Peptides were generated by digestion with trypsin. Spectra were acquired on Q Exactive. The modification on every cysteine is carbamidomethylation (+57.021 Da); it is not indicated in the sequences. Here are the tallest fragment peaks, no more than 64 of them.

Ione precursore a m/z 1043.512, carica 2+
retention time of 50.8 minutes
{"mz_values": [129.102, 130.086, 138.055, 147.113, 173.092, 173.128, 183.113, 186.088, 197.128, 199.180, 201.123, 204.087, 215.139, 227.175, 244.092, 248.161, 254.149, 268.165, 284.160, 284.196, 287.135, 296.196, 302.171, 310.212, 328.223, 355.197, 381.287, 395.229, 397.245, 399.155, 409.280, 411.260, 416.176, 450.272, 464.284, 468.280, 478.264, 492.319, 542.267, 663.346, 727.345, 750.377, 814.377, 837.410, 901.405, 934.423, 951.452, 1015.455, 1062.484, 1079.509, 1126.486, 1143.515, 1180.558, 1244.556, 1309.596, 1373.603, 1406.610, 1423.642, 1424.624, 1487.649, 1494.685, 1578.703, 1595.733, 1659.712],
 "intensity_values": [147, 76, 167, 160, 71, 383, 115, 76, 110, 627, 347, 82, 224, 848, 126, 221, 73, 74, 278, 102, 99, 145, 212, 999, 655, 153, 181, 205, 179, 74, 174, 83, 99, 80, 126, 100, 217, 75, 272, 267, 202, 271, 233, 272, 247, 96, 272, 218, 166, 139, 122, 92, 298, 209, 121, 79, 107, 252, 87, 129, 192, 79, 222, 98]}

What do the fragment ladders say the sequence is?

Converting the precursor at m/z 1043.512 (2+) to neutral mass gives 2085.009 Da.

y ions read from the C-terminal end; the starting point is water plus a proton (19.018):
y1 147.113: +128.095 = K
y2 248.161: +101.048 = T
y3 395.229: +147.068 = F
y4 542.267: +147.038 = M(+15.99)
y6 727.345: +185.078 = maybe A + N, or G + Q; order not shown
y7 814.377: +87.032 = S
y8 901.405: +87.028 = S
y9 1015.455: +114.050 = N
y10 1143.515: +128.060 = Q
y11 1244.556: +101.041 = T
y12 1373.603: +129.047 = E
y13 1487.649: +114.046 = N
From the last y ion up to MH+: 598.37 = residues not identified by this step

b series | from N-terminus | start H+ (1.007):
b2 227.175: +226.168 = a gap consistent with L/I + L/I
b3 328.223: +101.048 = T

Across the two ladders, b 328.223 to the complement of y 1487.649: 271.15 = residues not identified by this step

Result: <226.168>T<271.15>NETQNSS<185.078>M[Oxidation]FTK, incomplete where a mass is shown.

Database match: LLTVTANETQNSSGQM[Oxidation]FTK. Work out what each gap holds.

LL weighs 226.168, for the gap of 226.168.
VTA weighs 271.153, for the gap of 271.15.
GQ weighs 185.080, for the gap of 185.078.
Calculated mass 2085.005 Da; observed 2085.009 Da.

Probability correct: 99%
What each peak is:
- 129.102: y(1)-H2O
- 130.086: y(1)-NH3
- 147.113: y(1)
- 173.092: int. TA
- 173.128: int. TV-CO
- 183.113: int. TV-H2O
- 186.088: int. AN
- 197.128: int. LT-H2O
- 199.180: a(2)
- 201.123: int. TV
- 215.139: int. LT
- 227.175: b(2)
- 244.092: int. NE
- 248.161: y(2)
- 284.160: int. TVT-H2O
- 287.135: int. TAN
- 302.171: int. TVT
- 310.212: b(3)-H2O
- 328.223: b(3)
- 395.229: y(3)
- 409.280: b(4)-H2O
- 416.176: int. TANE
- 478.264: y(4)-CH4SO
- 542.267: y(4)
- 663.346: y(6)-CH4SO
- 727.345: y(6)
- 750.377: y(7)-CH4SO
- 814.377: y(7)
- 837.410: y(8)-CH4SO
- 901.405: y(8)
- 951.452: y(9)-CH4SO
- 1015.455: y(9)
- 1079.509: y(10)-CH4SO
- 1126.486: y(10)-NH3
- 1143.515: y(10)
- 1180.558: y(11)-CH4SO
- 1244.556: y(11)
- 1309.596: y(12)-CH4SO
- 1373.603: y(12)
- 1423.642: y(13)-CH4SO
- 1487.649: y(13)
- 1494.685: y(14)-CH4SO
- 1595.733: y(15)-CH4SO